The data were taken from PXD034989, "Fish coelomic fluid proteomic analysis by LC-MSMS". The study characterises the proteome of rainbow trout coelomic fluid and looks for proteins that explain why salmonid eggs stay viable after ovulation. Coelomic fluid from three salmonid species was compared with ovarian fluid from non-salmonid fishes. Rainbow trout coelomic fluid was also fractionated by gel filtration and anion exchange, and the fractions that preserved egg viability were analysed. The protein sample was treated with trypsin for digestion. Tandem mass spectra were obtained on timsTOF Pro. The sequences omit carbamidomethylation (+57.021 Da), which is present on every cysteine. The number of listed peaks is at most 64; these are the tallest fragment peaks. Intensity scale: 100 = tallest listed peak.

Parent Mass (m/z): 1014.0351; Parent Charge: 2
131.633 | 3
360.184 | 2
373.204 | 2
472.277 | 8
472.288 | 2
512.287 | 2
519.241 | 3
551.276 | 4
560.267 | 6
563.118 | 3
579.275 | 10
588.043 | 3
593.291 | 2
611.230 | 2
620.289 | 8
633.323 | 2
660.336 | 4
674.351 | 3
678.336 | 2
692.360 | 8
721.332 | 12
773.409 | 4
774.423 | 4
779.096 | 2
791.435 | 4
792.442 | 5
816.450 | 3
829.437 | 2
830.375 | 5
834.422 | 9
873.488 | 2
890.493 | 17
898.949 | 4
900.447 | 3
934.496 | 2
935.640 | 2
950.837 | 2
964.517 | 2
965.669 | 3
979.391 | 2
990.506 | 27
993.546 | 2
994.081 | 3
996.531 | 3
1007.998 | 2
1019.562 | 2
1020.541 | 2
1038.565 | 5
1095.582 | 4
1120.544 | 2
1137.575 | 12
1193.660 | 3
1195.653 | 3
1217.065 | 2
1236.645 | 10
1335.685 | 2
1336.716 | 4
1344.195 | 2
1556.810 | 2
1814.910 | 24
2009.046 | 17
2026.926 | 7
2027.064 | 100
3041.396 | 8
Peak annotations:
472.28,b(5)
519.24,y(4)
620.29,y(5)
674.35,b(7)-18
692.36,b(7)
721.33,y(6)
773.41,b(8)-18
791.44,b(8)
834.42,y(7)
890.49,b(9)
898.95,y(17)-18^2+
990.51,y(9)
1019.56,b(10)-18
1120.54,y(10)-17
1137.58,y(10)
1193.66,b(12)
1236.65,y(11)
1814.91,y(17)
2027.06,precursor
Top hit: IVTGTGYVVFGVITTENEK
Confidence in the match: firm
Mods: none; Molecular formula: C92H147N21O30; Monoisotopic mass: 2026.0623 Da; Protein: Complement C3 (LOC106595495, A0A1S3QRL5); Position in protein: 278-296; Precursor neutral mass: 2026.056 Da